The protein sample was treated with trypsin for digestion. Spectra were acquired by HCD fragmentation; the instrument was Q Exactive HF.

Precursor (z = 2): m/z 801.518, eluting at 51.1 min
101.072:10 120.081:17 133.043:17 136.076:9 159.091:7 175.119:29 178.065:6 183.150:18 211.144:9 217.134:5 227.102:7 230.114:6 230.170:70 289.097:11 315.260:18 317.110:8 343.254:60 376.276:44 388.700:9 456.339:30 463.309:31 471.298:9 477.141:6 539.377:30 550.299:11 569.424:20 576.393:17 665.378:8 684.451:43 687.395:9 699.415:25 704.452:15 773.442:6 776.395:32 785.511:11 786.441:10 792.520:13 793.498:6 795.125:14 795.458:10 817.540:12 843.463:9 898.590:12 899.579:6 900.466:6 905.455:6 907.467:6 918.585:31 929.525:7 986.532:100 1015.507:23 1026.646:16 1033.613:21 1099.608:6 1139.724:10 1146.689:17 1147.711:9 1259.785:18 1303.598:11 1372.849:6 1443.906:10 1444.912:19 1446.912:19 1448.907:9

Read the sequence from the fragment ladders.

The 2+ precursor ion, m/z 801.518, has neutral mass 1601.021 Da.

Reading the y ions from the C-terminus, with water plus a proton (19.018) as the start:
y1 376.276: +357.258 = K(+229.16)
y2 463.309: +87.033 = S
y3 576.393: +113.084 = L/I
y4 704.452: +128.059 = Q
y5 817.540: +113.088 = L/I
y6 918.585: +101.045 = T
y7 1033.613: +115.028 = D
y8 1146.689: +113.076 = L/I
y9 1259.785: +113.096 = L/I
Going from the last y ion to the whole peptide (MH+): 342.24 = L/I with the terminal +229.16

b series, read from the N-terminus, starting from a proton (1.007):
b1 343.254: +342.247 = L/I with the terminal +229.16
b2 456.339: +113.085 = L/I
b3 569.424: +113.085 = L/I
b4 684.451: +115.027 = D
b6 898.590: +214.139 = a gap that fits L/I + T (order open)
b7 1026.646: +128.056 = Q
b8 1139.724: +113.078 = L/I
From the final b ion to the full peptide (MH+, water subtracted): 444.29 = a gap that fits K(+229.16) + S (order open)

The matched sequence, [TMT6plex]-LLLDTLQLSK[TMT6plex], has a theoretical mass of 1601.017 Da. The mass differences alone cannot distinguish L from I.

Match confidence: 99%
Annotated peaks:
376.276	y1
463.309	y2
576.393	y3
704.452	y4
817.540	y5
918.585	y6
1033.613	y7
1146.689	y8
1259.785	y9
343.254	b1
456.339	b2
569.424	b3
684.451	b4
898.590	b6
1026.646	b7
1139.724	b8
315.260	a1
792.520	precursor-18^2
101.072	Q immonium
230.170	tag ion